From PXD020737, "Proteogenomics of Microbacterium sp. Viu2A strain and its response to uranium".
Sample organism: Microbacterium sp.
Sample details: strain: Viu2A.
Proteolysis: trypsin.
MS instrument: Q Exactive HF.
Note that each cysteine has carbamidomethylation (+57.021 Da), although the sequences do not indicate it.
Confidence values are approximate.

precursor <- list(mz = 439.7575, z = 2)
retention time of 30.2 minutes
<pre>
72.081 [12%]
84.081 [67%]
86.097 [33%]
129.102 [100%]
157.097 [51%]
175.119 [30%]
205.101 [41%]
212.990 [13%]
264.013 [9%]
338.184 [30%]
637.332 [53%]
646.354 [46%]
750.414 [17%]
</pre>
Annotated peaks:
ion	m/z
imm. K-NH3	84.081
imm. L/I	86.097
y_1	175.119
y_2	338.184
y_5	637.332
y_6	750.414
Call: KLGIEYR
Chance of being right: 0.99
Next best: none found
Theoretical neutral mass: 877.5022 Da | Error: -1.9 ppm | Intensity explained: 46% | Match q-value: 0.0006 | Precursor neutral mass: 877.500 Da | Order not shown by the fragments: G3-E5